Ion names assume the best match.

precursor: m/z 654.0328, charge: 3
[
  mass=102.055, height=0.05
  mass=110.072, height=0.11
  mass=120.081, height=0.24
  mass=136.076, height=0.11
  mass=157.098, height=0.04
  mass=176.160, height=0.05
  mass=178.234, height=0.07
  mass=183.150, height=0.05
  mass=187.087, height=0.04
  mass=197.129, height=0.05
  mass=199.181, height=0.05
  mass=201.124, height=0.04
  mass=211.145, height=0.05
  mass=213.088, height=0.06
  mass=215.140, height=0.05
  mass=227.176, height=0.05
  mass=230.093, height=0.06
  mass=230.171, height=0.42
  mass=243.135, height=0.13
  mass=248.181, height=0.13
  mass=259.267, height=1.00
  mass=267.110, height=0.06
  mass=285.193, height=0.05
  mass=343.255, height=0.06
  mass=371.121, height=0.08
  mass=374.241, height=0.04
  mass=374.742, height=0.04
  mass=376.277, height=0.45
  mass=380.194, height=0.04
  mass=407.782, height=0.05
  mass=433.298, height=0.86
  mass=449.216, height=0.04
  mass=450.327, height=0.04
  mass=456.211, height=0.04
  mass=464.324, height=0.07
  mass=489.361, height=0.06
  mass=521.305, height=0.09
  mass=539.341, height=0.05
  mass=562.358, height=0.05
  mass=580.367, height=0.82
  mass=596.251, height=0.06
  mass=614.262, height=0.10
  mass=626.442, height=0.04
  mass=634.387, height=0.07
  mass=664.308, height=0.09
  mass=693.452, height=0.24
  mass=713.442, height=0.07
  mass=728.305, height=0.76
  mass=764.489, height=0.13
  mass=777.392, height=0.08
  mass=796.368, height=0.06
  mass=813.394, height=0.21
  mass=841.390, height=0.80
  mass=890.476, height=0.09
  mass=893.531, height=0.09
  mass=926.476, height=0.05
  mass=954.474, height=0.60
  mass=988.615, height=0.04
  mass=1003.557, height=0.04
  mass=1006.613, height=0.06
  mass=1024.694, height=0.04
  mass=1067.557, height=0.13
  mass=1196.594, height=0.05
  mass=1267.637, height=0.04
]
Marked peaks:
  376.277 y1 +K[+229.1629]
  433.298 y2 +G
  580.367 y3 +F
  693.452 y4 +L
  764.489 y5 +A
  893.531 y6 +E
  1006.613 y7 +L
  267.110 b2 +HE
  380.194 b3 +L
  614.262 b5 +SM[+15.9949]
  728.305 b6 +N
  841.390 b7 +L
  954.474 b8 +L
  1067.557 b9 +L
  1196.594 b10 +E
  1267.637 b11 +A
  562.358 y3-H2O
  449.216 b4-H2O
  596.251 b5-H2O
  664.308 b6-CH4SO
  777.392 b7-CH4SO
  890.476 b8-CH4SO
  1003.557 b9-CH4SO
  813.394 a7
  926.476 a8
  199.181 internal-LL-CO
  201.124 internal-LS
  215.140 internal-EL-CO
  227.176 internal-LL
  243.135 internal-EL
  102.055 imm(E)
  110.072 imm(H)
  120.081 imm(F)
  230.171 whole tag
Call: HELSM[+15.9949]NLLLEALFGK[+229.1629] - 99%
Chemical formula: C86[13C]4H147N20[15N]O25S
Intensity explained: 72%
From protein: Uncharacterized zinc protease YmfH (ymfH, O31766)
Observed mass: 1959.077 Da
Residues whose order the peaks leave open: H1-E2, S4-M5

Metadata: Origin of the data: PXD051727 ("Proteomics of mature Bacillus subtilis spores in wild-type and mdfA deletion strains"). The sample was sourced from Bacillus subtilis PY79. Conditions of this sample: strain: PY79; material: mature spores; extract: high pH reversed-phase peptide fraction; fraction: 5. Enzymatic digestion was performed using trypsin. Instrument of acquisition: Orbitrap Fusion.